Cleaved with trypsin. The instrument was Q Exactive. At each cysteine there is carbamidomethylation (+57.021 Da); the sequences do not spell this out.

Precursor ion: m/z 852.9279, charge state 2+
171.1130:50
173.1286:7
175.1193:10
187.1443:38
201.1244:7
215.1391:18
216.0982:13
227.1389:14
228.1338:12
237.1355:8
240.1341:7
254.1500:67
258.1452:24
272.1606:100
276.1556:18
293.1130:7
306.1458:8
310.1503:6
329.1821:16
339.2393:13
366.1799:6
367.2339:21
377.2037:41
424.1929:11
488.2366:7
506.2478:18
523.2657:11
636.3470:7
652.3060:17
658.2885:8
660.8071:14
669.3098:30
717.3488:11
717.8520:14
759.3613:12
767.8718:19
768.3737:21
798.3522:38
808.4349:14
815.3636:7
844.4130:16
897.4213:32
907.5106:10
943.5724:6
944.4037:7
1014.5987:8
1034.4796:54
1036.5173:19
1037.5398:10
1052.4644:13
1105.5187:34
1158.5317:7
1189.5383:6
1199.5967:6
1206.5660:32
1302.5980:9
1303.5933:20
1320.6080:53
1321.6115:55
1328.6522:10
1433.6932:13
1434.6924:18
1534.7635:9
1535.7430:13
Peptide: GITINATHVEYETEK - 0.95 or GITINTAHVEYETEK - 0.05
Mods: none; Chemical formula: C74H117N19O27; Mass error: +2.7 ppm; Explained intensity: 79%; Neutral mass: 1703.841 Da; Residues whose order the peaks leave open: G1-I2, A6-T7, E14-K15
Assignments, assuming the first: b3 (272.1606) | b3-H2O (254.1500) | y11 isotope (1321.6115) | y8 (1034.4796) | y11 (1320.6080) | b2 (171.1130) | y3 (377.2037) | y6 (798.3522) | internal IT-CO (187.1443) | y7 (897.4213) | y10 (1206.5660) | y5 (669.3098) | y2-H2O (258.1452) | y13^2+ isotope (768.3737) | b4-H2O (367.2339) | y11-NH3 (1303.5933) | y13^2+ (767.8718) | internal IT (215.1391) | y4 (506.2478) | y2 (276.1556) | y12 isotope (1434.6924) | internal TIN (329.1821) | prec-NH3^2+ (844.4130) | b8 (808.4349) | y11^2+ (660.8071) | y12^2+ isotope (717.8520) | y12 (1433.6932) | y13-NH3^2+ (759.3613) | internal IN (228.1338) | y12^2+ (717.3488) | internal NATH (424.1929) | b12 (1328.6522) | y11-H2O (1302.5980) | internal HV (237.1355) | y4-H2O (488.2366) | internal EY (293.1130) | internal HVE (366.1799) | y10-NH3 (1189.5383) | b11 (1199.5967) | internal ATH (310.1503)